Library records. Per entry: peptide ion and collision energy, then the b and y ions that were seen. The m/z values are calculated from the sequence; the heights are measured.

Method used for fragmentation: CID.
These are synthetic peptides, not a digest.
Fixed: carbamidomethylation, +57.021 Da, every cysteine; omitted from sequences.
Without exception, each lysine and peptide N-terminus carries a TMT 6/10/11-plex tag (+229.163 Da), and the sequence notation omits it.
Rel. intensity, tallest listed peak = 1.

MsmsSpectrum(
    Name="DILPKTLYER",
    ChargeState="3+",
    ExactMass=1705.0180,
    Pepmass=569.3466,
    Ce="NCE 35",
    data=[(766.460, 1.000, "b9²⁺"), (681.357, 0.390, "y5"), (701.939, 0.380, "b8²⁺"), (620.407, 0.240, "b7²⁺"), (345.197, 0.170, "b1"), (458.281, 0.170, "b2"), (624.879, 0.140, "y8²⁺"), (513.342, 0.130, "b5²⁺"), (175.119, 0.070, "y1"), (1135.667, 0.040, "y7"), (467.225, 0.030, "y3"), (571.365, 0.030, "b3"), (304.162, 0.020, "y2"), (580.309, 0.020, "y4"), (519.811, 0.010, "y6²⁺")]
)

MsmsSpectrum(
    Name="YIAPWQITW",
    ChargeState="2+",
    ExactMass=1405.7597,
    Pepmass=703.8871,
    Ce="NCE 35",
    data=[(1101.629, 1.000, "b7"), (306.145, 0.560, "y2"), (577.355, 0.520, "b3"), (830.420, 0.360, "y6"), (988.545, 0.360, "b6"), (506.318, 0.160, "b2"), (860.487, 0.120, "b5"), (901.457, 0.120, "y7"), (1202.677, 0.120, "b8"), (419.229, 0.080, "y3"), (547.287, 0.080, "y4")]
)

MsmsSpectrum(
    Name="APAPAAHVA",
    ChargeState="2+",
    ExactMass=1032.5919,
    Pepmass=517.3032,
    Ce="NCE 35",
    data=[(472.779, 1.000, "b8²⁺"), (423.245, 0.610, "b7²⁺"), (708.424, 0.150, "b6"), (469.297, 0.050, "b3"), (637.387, 0.030, "b5"), (301.207, 0.020, "b1"), (326.182, 0.020, "y3"), (397.219, 0.020, "y4"), (468.257, 0.020, "y5"), (733.399, 0.020, "y8"), (565.309, 0.010, "y6"), (845.483, 0.010, "b7")]
)

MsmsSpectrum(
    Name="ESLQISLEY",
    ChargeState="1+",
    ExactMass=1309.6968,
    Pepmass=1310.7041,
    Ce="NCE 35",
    data=[(1129.630, 1.000, "b8"), (687.387, 0.470, "b4"), (800.472, 0.440, "b5"), (887.504, 0.350, "b6"), (1000.588, 0.260, "b7"), (559.329, 0.110, "b3"), (446.245, 0.040, "b2")]
)

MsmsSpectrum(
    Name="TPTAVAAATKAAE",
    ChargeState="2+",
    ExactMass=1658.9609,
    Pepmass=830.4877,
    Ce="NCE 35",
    data=[(1329.758, 1.000, "y12"), (756.961, 0.700, "b12²⁺"), (721.443, 0.540, "b11²⁺"), (961.552, 0.470, "y8"), (685.924, 0.430, "b10²⁺"), (331.218, 0.370, "b1"), (699.424, 0.300, "b5"), (890.514, 0.270, "y7"), (748.440, 0.240, "y5"), (1060.620, 0.230, "y9"), (600.355, 0.220, "b4"), (770.461, 0.220, "b6"), (647.393, 0.120, "y4"), (819.477, 0.110, "y6"), (912.535, 0.110, "b8"), (841.498, 0.100, "b7"), (1131.657, 0.100, "y10"), (529.318, 0.070, "b3"), (1013.583, 0.060, "b9"), (530.814, 0.030, "y9²⁺"), (665.382, 0.030, "y12²⁺"), (1232.705, 0.030, "y11")]
)

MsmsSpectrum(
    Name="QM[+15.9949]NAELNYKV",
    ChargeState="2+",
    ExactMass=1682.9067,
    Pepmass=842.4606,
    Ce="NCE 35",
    data=[(783.921, 1.000, "b9²⁺"), (865.534, 0.390, "y5"), (819.387, 0.310, "b5"), (475.344, 0.230, "y2"), (358.229, 0.170, "b1"), (638.407, 0.170, "y3"), (994.577, 0.170, "y6"), (1179.657, 0.140, "y8"), (1209.577, 0.130, "b8"), (1046.514, 0.120, "b7"), (1065.614, 0.110, "y7"), (932.471, 0.100, "b6"), (752.450, 0.090, "y4"), (1326.693, 0.080, "y9"), (690.344, 0.070, "b4"), (505.264, 0.060, "b2"), (619.307, 0.060, "b3")]
)

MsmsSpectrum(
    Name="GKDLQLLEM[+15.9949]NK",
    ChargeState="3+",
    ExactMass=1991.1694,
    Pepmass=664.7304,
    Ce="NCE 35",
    data=[(613.897, 1.000, "b7²⁺"), (380.242, 0.700, "b3²⁺"), (557.355, 0.700, "b6²⁺"), (678.419, 0.700, "b8²⁺"), (500.813, 0.400, "b5²⁺"), (751.936, 0.300, "b9²⁺"), (376.276, 0.200, "y1"), (490.319, 0.200, "y2"), (766.397, 0.200, "y4"), (879.481, 0.100, "y5"), (1233.707, 0.100, "y8")]
)

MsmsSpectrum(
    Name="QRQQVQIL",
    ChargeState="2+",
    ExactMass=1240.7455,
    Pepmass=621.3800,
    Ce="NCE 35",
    data=[(499.291, 1.000, "b6²⁺"), (555.833, 0.470, "b7²⁺"), (997.574, 0.100, "b6"), (869.515, 0.090, "b5"), (385.727, 0.070, "b4²⁺"), (435.261, 0.070, "b5²⁺"), (600.372, 0.050, "y5"), (514.330, 0.040, "b2"), (770.447, 0.040, "b4"), (472.313, 0.030, "y4"), (884.531, 0.030, "y7"), (245.186, 0.020, "y2"), (358.229, 0.020, "b1"), (642.388, 0.020, "b3"), (373.245, 0.010, "y3")]
)

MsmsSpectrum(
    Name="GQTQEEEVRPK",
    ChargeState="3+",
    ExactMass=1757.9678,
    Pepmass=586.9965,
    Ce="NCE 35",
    data=[(364.753, 1.000, "y4²⁺"), (473.328, 0.730, "y2"), (493.795, 0.560, "y6²⁺"), (644.357, 0.370, "b4"), (429.274, 0.350, "y5²⁺"), (773.399, 0.290, "b5"), (1031.484, 0.270, "b7"), (902.442, 0.160, "b6"), (376.276, 0.150, "y1"), (516.298, 0.100, "b3"), (672.870, 0.080, "y9²⁺"), (415.250, 0.070, "b2"), (558.317, 0.070, "y7²⁺"), (736.899, 0.070, "y10²⁺"), (728.498, 0.060, "y4"), (622.346, 0.050, "y8²⁺"), (629.430, 0.050, "y3"), (692.357, 0.050, "b10²⁺"), (315.218, 0.040, "y3²⁺"), (1130.553, 0.040, "b8"), (237.168, 0.030, "y2²⁺"), (287.192, 0.030, "b1"), (857.541, 0.010, "y5"), (1115.626, 0.010, "y7")]
)

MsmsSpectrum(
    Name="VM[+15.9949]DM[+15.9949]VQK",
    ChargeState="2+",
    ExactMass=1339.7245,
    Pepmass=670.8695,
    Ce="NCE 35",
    data=[(591.301, 1.000, "b3"), (750.438, 0.710, "y4"), (504.334, 0.230, "y2"), (376.276, 0.220, "y1"), (476.274, 0.190, "b2"), (329.239, 0.150, "b1"), (603.403, 0.110, "y3"), (965.463, 0.100, "b6"), (1012.500, 0.090, "y6"), (837.405, 0.070, "b5"), (865.465, 0.070, "y5"), (738.336, 0.030, "b4"), (375.723, 0.020, "y4²⁺")]
)

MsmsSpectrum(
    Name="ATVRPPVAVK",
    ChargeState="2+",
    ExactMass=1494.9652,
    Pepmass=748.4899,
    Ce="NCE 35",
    data=[(839.555, 1.000, "y6"), (657.424, 0.460, "b4"), (376.276, 0.350, "y1"), (1120.704, 0.270, "b9"), (546.381, 0.200, "y3"), (475.344, 0.130, "y2"), (1021.636, 0.110, "b8"), (402.255, 0.100, "b2"), (501.323, 0.100, "b3"), (547.866, 0.100, "y8²⁺"), (560.856, 0.100, "b9²⁺"), (511.321, 0.090, "b8²⁺"), (1195.772, 0.090, "y9"), (301.207, 0.070, "b1"), (950.598, 0.060, "b7"), (377.742, 0.050, "b5²⁺"), (995.656, 0.050, "y7"), (598.390, 0.040, "y9²⁺"), (742.502, 0.040, "y5"), (1094.725, 0.040, "y8"), (420.281, 0.030, "y6²⁺"), (645.450, 0.030, "y4"), (498.332, 0.020, "y7²⁺")]
)

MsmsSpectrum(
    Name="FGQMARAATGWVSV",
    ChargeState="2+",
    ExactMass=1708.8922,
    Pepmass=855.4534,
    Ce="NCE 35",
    data=[(703.864, 1.000, "b11²⁺"), (753.398, 0.950, "b12²⁺"), (796.914, 0.820, "b13²⁺"), (610.824, 0.110, "b10²⁺"), (1333.668, 0.090, "y13"), (693.359, 0.080, "b4"), (764.396, 0.070, "b5"), (562.319, 0.060, "b3"), (1406.720, 0.060, "b11"), (377.239, 0.050, "b1"), (582.313, 0.050, "b9²⁺"), (638.827, 0.050, "y12²⁺"), (648.335, 0.050, "y6"), (667.338, 0.050, "y13²⁺"), (1017.548, 0.050, "y10"), (1062.572, 0.050, "b8"), (1220.641, 0.050, "b10"), (531.789, 0.040, "b8²⁺"), (790.409, 0.040, "y8"), (920.497, 0.040, "b6"), (946.510, 0.040, "y9"), (1148.588, 0.040, "y11"), (496.271, 0.030, "b7²⁺"), (574.798, 0.030, "y11²⁺"), (719.372, 0.030, "y7"), (1163.619, 0.030, "b9"), (434.260, 0.020, "b2"), (991.534, 0.020, "b7"), (1505.788, 0.020, "b12"), (547.287, 0.010, "y5"), (1276.647, 0.010, "y12")]
)

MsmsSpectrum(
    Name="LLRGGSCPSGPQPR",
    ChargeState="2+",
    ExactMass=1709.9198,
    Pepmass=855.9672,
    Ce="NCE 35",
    data=[(720.385, 1.000, "b12²⁺"), (1099.495, 0.824, "y11"), (1439.763, 0.618, "b12"), (738.389, 0.471, "y7"), (768.911, 0.471, "b13²⁺"), (813.514, 0.382, "b6"), (612.439, 0.323, "b3"), (1214.651, 0.294, "b10"), (1536.815, 0.294, "b13"), (554.305, 0.235, "y5"), (456.338, 0.206, "b2"), (684.844, 0.206, "y13²⁺"), (898.420, 0.206, "y8"), (343.254, 0.177, "b1"), (973.545, 0.177, "b7"), (607.829, 0.147, "b10²⁺"), (641.337, 0.147, "y6"), (1042.474, 0.147, "y10"), (1157.630, 0.147, "b9"), (497.283, 0.118, "y4"), (669.461, 0.118, "b4"), (628.302, 0.088, "y12²⁺"), (656.356, 0.088, "b11²⁺"), (726.482, 0.088, "b5"), (985.452, 0.088, "y9"), (400.230, 0.059, "y3"), (449.714, 0.059, "y8²⁺"), (521.740, 0.059, "y10²⁺"), (579.319, 0.059, "b9²⁺"), (1311.704, 0.059, "b11"), (272.172, 0.029, "y2"), (535.803, 0.029, "b8²⁺"), (550.251, 0.029, "y11²⁺"), (1255.596, 0.029, "y12")]
)

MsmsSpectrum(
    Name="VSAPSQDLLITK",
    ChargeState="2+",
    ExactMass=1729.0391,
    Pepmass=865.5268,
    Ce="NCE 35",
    data=[(1243.746, 1.000, "y9"), (914.478, 0.700, "b7"), (816.576, 0.690, "y5"), (477.323, 0.470, "y2"), (1401.815, 0.470, "y11"), (487.308, 0.450, "b3"), (416.271, 0.360, "b2"), (590.407, 0.350, "y3"), (1140.646, 0.340, "b9"), (1253.730, 0.310, "b10"), (329.239, 0.240, "b1"), (703.492, 0.210, "y4"), (1027.562, 0.210, "b8"), (376.276, 0.190, "y1"), (1314.783, 0.150, "y10"), (931.603, 0.140, "y6"), (799.451, 0.090, "b6"), (1354.778, 0.080, "b11"), (1146.693, 0.070, "y8"), (671.393, 0.050, "b5"), (1059.661, 0.050, "y7"), (584.361, 0.020, "b4"), (622.377, 0.020, "y9²⁺")]
)